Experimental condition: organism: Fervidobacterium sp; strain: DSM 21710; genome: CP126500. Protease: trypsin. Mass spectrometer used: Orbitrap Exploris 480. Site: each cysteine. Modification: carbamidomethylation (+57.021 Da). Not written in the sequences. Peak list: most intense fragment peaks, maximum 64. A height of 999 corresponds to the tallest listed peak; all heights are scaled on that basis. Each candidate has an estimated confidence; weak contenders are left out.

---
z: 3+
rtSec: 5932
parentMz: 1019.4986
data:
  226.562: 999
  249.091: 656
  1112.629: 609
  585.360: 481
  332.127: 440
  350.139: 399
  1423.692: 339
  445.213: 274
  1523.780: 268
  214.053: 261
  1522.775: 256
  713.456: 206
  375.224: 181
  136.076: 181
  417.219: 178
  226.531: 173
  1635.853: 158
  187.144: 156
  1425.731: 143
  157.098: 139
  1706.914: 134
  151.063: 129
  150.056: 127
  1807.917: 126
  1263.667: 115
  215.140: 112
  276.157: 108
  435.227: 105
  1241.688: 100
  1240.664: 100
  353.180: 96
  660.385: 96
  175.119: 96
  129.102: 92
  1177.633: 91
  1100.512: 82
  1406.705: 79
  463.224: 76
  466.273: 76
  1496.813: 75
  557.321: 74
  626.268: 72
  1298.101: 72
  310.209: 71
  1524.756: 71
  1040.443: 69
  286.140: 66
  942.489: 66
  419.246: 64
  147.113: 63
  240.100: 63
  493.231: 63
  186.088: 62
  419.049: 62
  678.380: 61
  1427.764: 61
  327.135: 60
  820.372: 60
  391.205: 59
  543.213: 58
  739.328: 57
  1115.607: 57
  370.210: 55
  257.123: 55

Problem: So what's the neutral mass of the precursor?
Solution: 3055.474 Da. Working: subtract the proton mass 1.00728 from the m/z, then multiply by 3.

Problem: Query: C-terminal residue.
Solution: Lysine, K.

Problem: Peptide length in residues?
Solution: 25 residues.

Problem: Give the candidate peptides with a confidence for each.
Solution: TM[+15.9949]TIYYDTLMTAIVCSNYWKPIVEK
Match confidence: confident

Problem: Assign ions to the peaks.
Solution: 147.11 is y1+, 276.16 is y2+, 375.22 is y3+, 585.36 is y5+, 713.46 is y6+, 1263.67 is y10+, 1423.69 is y11+, 1522.78 is y12+, 1635.85 is y13+, 1706.91 is y14+, 1807.92 is y15+, 249.09 is b2+, 350.14 is b3+, 463.22 is b4+, 129.10 is y1-H2O+, 286.14 is b3-CH4SO+, 332.13 is b3-H2O+, 445.21 is b4-H2O+, 1100.51 is b9-H2O+, 435.23 is a4+, 187.14 is int TI-CO, 215.14 is int TI, 327.14 is int YY, 417.22 is int LMTA, 493.23 is int YDTL, 543.21 is int YYDT, 136.08 is Y immonium, 1523.78 is y12+ M+1